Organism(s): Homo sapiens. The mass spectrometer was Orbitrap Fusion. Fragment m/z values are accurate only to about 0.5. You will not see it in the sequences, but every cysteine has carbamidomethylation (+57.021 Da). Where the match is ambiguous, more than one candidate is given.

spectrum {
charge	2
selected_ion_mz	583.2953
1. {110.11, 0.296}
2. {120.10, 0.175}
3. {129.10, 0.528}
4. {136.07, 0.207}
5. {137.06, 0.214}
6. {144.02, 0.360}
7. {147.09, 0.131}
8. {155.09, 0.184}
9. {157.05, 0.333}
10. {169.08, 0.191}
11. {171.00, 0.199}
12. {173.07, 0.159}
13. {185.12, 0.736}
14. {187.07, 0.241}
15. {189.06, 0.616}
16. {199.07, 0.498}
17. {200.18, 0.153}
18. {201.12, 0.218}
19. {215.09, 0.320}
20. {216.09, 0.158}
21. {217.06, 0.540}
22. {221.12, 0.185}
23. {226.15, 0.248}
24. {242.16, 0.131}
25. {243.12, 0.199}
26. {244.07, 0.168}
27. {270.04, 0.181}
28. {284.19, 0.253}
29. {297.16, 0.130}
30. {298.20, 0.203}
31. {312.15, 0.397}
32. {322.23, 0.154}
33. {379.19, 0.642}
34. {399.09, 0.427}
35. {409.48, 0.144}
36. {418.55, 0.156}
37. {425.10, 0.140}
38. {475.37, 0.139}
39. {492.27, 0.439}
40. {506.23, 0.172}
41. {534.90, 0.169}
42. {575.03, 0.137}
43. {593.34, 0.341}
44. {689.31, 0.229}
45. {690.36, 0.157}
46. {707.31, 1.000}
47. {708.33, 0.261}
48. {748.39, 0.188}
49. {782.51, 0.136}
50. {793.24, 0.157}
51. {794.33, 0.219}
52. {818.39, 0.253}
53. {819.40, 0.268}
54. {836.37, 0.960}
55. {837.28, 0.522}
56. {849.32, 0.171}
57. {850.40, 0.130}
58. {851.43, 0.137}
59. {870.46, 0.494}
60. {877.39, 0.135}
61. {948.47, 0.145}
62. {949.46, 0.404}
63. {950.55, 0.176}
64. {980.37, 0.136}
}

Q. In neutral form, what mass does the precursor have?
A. The value is 1164.576 Da, the product of (m/z − 1.00728) and 2.

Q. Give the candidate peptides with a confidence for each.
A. DTLENTIGHR[Label:13C(6)15N(4)] (very high, 99%)

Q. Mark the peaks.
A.
- H immonium, 110.11
- y1, 185.12
- a2, 189.06
- b2-18, 199.07
- b2, 217.06
- y5(2+), 297.16
- b3-18, 312.15
- y2, 322.23
- y3, 379.19
- y4, 492.27
- y5, 593.34
- y6-18, 689.31
- y6, 707.31
- y6 iso1, 708.33
- y7-18, 818.39
- y7-17, 819.40
- y7, 836.37
- y7 iso1, 837.28
- y8, 949.46
- y8 iso1, 950.55

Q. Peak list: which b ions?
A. b2.

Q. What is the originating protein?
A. Enoyl-CoA delta isomerase 1, mitochondrial (ECI1, P42126), residues 191 to 200.

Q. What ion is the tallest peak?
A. That peak, m/z 707.31, is y6: the last 6 residues (NTIGHR), charge 1+.